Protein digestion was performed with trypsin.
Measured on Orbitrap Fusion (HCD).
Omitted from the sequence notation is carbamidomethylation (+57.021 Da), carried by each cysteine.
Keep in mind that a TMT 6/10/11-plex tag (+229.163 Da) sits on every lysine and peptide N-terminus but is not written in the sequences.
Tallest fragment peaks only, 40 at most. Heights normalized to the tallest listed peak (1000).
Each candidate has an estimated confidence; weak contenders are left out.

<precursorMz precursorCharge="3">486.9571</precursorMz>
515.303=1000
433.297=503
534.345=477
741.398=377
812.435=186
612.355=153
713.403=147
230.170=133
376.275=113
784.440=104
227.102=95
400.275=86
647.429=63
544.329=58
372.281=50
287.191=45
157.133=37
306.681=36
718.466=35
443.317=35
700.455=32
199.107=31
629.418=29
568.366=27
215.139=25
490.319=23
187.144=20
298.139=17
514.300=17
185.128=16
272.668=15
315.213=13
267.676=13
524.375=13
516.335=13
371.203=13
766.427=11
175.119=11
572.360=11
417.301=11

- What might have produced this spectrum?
  * GLDPEALTGK (confidence 0.99)

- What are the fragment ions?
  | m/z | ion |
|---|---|
| 157.13 | internal AL-CO |
| 185.13 | internal AL |
| 187.14 | internal LT-CO |
| 199.11 | internal PE-CO |
| 215.14 | internal LT |
| 227.10 | internal PE |
| 230.17 | intact tag |
| 267.68 | y3++ |
| 287.19 | b1 |
| 298.14 | internal PEA |
| 315.21 | y4-H2O++ |
| 372.28 | a2 |
| 376.28 | y1 |
| 400.28 | b2 |
| 433.30 | y2 |
| 515.30 | b3 |
| 516.34 | y3-H2O |
| 534.35 | y3 |
| 612.36 | b4 |
| 629.42 | y4-H2O |
| 647.43 | y4 |
| 700.46 | y5-H2O |
| 713.40 | a5 |
| 718.47 | y5 |
| 741.40 | b5 |
| 784.44 | a6 |
| 812.44 | b6 |

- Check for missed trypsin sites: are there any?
  No site was missed.

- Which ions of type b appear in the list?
  b1, b2, b3, b4, b5 and b6.

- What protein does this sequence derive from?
  Troponin T, skeletal muscle (up, P19351), residues 248 to 257; it is shared, with other genes numbering 1.